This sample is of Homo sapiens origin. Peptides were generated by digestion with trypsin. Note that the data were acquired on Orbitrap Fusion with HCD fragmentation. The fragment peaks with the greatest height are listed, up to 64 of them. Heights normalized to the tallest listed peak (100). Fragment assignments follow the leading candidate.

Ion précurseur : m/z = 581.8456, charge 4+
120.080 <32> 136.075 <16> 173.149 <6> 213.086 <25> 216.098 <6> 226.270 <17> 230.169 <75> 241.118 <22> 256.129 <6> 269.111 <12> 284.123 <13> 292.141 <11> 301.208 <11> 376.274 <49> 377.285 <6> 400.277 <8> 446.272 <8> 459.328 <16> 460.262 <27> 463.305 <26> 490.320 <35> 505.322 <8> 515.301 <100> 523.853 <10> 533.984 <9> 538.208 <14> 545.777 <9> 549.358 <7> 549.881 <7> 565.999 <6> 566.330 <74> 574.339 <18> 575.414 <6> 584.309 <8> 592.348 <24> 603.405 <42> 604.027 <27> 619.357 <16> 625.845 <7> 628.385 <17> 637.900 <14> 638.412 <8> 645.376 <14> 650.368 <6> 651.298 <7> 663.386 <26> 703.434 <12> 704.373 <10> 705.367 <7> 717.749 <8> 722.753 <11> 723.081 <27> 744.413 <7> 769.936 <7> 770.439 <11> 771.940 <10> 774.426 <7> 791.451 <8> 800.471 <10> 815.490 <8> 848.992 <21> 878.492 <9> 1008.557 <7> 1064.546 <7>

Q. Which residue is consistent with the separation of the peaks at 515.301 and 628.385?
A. Here the gap is 113.084, a match for leucine or isoleucine (L/I) with its residue mass of 113.084.

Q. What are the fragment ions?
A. 515.301 (b3); 230.169 (whole tag); 566.330 (y10+++); 376.274 (y1); 604.027 (y11+++); 460.262 (b6++); 848.992 (y10++); 628.385 (b4); 459.328 (y4++); 637.900 (y7++); 538.208 (int. PH[+57.0215]MD); 703.434 (y8++); 301.208 (b1); 523.853 (y5++); 800.471 (y9++); 704.373 (b10++); 533.984 (y9+++); 400.277 (b2); 791.451 (y9-H2O++); 650.368 (b13+++)

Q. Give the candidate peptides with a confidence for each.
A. [+229.1629]-AVDIPH[+57.0215]MDIEALK[+229.1629]K[+229.1629] (90%)

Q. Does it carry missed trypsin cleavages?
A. The missed-cleavage count is 1, with no cut after K13.

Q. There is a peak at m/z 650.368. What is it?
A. mz=650.368; ion=b13+++; description=the first 13 residues (AVDIPHMDIEALK), charge 3+

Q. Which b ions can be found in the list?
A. b1, b2, b3, b4, b6, b10 and b13.

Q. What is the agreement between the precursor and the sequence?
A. Compared with the calculated m/z (581.8458), the error amounts to -0.4 ppm.